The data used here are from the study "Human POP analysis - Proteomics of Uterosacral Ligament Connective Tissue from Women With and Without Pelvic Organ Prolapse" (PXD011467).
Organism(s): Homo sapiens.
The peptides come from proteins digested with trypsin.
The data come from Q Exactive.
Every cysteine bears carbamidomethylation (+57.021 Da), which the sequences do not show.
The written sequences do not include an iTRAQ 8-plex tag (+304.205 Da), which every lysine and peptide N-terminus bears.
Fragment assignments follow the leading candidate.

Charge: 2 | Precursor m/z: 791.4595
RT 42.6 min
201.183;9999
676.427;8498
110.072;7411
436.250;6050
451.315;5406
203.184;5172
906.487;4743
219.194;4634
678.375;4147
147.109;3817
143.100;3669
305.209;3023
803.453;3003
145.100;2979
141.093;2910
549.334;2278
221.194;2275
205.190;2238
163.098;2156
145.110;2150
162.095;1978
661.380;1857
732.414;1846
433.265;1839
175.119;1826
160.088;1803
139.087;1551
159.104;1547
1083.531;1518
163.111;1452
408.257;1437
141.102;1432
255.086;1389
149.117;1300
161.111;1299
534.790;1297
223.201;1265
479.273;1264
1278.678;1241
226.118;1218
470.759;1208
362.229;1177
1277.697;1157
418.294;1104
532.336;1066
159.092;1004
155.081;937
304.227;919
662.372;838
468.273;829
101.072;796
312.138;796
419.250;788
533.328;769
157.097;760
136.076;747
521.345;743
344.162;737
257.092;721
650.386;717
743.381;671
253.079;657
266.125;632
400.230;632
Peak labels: 451.315 y(1)+; 676.427 y(3)+; 436.250 b(1)+; 549.334 b(2)+; 678.375 b(3)+; 906.487 b(5)+; 408.257 a(1)+; 521.345 a(2)+; 650.386 a(3)+; 101.072 immonium Q; 305.209 tag ion
Interpretation: MLEIDPQK (probable)
PTMs: only the fixed ones | Molecular formula: C56[13C]14H120N16[15N]2O20S | Monoisotopic mass: 1580.9057 Da | Bonds covered: 5 of 7 | Protein match: Acetyl-CoA acetyltransferase, mitochondrial (ACAT1, P24752) | Species: Homo sapiens | Order not shown by the fragments: I4-D5, P6-Q7